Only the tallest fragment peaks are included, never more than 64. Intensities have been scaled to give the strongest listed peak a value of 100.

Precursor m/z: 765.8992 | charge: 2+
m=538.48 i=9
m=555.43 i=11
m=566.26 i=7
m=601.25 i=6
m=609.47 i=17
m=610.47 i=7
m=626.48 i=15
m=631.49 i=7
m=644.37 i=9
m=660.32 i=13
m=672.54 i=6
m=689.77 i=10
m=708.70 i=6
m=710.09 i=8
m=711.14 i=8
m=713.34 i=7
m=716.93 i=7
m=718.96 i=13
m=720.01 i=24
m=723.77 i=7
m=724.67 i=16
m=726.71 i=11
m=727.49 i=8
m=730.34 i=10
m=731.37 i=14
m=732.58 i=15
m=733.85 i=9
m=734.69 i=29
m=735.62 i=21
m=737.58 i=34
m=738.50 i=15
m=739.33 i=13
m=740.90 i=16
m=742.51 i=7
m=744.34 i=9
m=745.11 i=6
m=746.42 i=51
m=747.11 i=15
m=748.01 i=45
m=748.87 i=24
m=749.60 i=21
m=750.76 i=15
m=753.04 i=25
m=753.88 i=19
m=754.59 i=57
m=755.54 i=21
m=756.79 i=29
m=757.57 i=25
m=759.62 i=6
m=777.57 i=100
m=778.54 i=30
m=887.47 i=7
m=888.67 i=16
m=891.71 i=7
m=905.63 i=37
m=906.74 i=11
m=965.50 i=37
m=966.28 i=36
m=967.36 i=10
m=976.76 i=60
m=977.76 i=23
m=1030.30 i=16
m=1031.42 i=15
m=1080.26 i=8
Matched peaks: b5-NH3 538.48; b5 555.43; b6-NH3 609.47; b6-NH3 M+1 610.47; b6 626.48; b7-NH3 737.58; b7-NH3 M+1 738.50; b7 754.59; b7 M+1 755.54; y6-H2O 759.62; y6 777.57; y6 M+1 778.54; y7 905.63; y7 M+1 906.74; y8 976.76; y8 M+1 977.76
Proposed peptide: VLENVAQPNYQQK
Estimated probability: 99%
Lower-ranked matches: none
Chemical formula: C67H107N19O22
Mass error: +0.0 ppm
Matched intensity: 38%
Observed mass: 1529.784 Da
Order not shown by the fragments: V1-V5, P8-K13

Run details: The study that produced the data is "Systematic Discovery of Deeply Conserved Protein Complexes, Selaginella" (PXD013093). Taxon: Selaginella moellendorffii. Sample details: run type: fraction series; material: green tissue; extract: native protein extract, size exclusion chromatography; fraction: SEC fraction 12. The protease used was trypsin. Mass spectrometer: Orbitrap Fusion Lumos. Fragment m/z values are accurate only to about 0.5.